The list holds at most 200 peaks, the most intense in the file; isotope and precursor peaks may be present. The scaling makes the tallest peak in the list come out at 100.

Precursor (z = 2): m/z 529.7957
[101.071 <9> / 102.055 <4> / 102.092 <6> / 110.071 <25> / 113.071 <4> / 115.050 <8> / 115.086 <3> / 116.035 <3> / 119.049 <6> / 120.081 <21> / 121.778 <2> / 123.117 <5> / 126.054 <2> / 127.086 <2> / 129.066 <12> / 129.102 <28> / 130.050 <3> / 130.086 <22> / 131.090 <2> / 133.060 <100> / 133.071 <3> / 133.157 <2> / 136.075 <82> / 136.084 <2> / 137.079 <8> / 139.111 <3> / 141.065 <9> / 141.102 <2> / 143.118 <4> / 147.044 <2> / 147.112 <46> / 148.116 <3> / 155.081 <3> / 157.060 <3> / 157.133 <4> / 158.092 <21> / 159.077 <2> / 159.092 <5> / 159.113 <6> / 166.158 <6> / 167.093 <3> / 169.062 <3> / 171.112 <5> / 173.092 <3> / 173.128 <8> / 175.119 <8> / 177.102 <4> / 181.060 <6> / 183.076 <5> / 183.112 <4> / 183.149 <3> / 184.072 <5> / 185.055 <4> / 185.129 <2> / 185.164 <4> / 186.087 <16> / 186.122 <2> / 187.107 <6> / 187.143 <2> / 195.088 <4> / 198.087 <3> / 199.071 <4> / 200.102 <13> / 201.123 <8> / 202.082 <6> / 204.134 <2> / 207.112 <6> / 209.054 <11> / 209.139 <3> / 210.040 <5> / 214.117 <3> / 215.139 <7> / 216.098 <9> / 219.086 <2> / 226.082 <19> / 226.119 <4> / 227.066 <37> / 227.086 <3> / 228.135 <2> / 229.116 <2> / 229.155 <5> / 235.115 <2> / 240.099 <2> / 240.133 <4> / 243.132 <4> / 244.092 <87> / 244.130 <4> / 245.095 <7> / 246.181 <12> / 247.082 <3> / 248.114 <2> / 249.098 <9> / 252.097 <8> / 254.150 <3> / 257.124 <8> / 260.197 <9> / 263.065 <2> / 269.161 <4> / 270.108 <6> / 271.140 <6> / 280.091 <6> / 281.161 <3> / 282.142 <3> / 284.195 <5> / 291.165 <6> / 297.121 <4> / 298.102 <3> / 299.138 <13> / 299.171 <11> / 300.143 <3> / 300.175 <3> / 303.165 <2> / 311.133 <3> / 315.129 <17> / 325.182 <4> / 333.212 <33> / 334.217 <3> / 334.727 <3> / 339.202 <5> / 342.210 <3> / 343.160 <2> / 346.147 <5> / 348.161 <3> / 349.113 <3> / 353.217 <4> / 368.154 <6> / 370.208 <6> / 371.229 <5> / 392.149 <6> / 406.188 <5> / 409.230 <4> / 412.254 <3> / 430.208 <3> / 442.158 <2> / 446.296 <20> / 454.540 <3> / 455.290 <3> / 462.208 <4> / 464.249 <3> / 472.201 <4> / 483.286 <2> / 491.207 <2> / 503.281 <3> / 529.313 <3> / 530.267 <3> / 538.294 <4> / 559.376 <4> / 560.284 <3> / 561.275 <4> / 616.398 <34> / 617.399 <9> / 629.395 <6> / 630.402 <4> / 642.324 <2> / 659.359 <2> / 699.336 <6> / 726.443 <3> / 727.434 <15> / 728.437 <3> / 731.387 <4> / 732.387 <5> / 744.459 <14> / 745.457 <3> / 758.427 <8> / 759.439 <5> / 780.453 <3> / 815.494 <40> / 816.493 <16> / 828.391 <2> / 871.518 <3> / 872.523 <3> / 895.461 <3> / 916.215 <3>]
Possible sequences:
1. DQAQGLLSVK: secure, 99%
Elemental formula: C45H79N13O16 | Precursor mass error: +0.1 ppm | Explained intensity: 40% | Bond coverage: 8 of 9 | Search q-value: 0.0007 | Observed mass: 1057.577 Da | Order not fixed by the main ion series: D1-Q2
What each peak is: y1 +K (147.112), y2 +V (246.181), y3 +S (333.212), y4 +L (446.296), y5 +L (559.376), y6 +G (616.398), y7 +Q (744.459), y8 +A (815.494), b2 +DQ (244.092), b3 +A (315.129), y1-H2O (129.102), y1-NH3 (130.086), y2-NH3 (229.155), y7-H2O (726.443), y7-NH3 (727.434), b2-H2O (226.082), b2-NH3 (227.066), b3-H2O (297.121), b3-NH3 (298.102), a2 (216.098), AQG internal (257.124), GLL internal (284.195), QGL internal (299.171), AQGL internal (370.208), GLLS internal (371.229), QGLL internal (412.254), imm. Q (101.071), y1-NH3 13C (131.090), y1 13C (148.116), b2-H2O 13C (227.086), b2 13C (245.095), QGL internal 13C (300.175), y3 13C (334.217), y6 13C (617.399), y7-NH3 13C (728.437), y7 13C (745.457), y8 13C (816.493)

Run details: The sample derives from Saccharomycopsis capsularis. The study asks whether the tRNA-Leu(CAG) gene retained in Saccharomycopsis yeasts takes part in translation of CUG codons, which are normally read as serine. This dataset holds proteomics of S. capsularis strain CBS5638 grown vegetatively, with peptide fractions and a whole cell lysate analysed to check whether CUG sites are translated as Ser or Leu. Recorded for this sample: strain: CBS5638; material: cells; time: 3 days (vegetative growth); medium: YPD agar. Proteolysis was carried out with trypsin. Fragment spectra were generated by HCD and measured on Q Exactive.